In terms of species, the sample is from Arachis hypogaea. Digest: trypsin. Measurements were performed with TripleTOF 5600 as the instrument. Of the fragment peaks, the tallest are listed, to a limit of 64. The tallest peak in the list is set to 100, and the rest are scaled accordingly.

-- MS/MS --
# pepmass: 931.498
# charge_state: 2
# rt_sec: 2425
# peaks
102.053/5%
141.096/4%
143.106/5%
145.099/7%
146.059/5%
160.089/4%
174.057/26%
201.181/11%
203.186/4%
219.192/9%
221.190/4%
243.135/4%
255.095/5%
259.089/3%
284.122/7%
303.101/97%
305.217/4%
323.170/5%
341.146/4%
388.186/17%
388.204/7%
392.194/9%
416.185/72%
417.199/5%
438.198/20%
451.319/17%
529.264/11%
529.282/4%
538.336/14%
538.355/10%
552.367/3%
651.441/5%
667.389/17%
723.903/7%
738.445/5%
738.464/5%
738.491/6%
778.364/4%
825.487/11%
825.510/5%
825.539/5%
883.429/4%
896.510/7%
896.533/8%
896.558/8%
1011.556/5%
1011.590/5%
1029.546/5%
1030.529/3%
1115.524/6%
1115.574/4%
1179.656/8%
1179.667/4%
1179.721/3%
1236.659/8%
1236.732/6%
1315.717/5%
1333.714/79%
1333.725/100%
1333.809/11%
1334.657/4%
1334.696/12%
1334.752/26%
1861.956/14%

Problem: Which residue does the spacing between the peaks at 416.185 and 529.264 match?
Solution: The interval measures 113.079 and matches leucine or isoleucine (L/I), residue mass 113.084.

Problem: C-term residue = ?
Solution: Lysine, i.e. K.

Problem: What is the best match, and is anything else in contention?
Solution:
1. [+42.0106]-MELLPGPADASSISK[+304.2054] (99%)

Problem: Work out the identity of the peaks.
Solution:
174.057: b(1)
243.135: internal-EL
284.122: internal-PAD
303.101: b(2)
323.170: internal-PGPA
341.146: internal-GPAD
388.186: a(3)
416.185: b(3)
438.198: internal-PGPAD
451.319: y(1)
529.264: b(4)
538.355: y(2)
651.441: y(3)
723.903: y(12)++
738.464: y(4)
825.510: y(5)
896.533: y(6)
1011.556: y(7)
1179.656: y(9)
1236.659: y(10)
1315.717: y(11)-H2O
1333.725: y(11)

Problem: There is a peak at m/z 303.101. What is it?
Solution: The signal at m/z 303.101 corresponds to b(2), namely the first 2 residues (ME), charge 1+.

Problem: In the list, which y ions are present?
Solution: y1, y2, y3, y4, y5, y6, y7, y9, y10, y11 and y12.

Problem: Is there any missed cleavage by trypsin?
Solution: None present.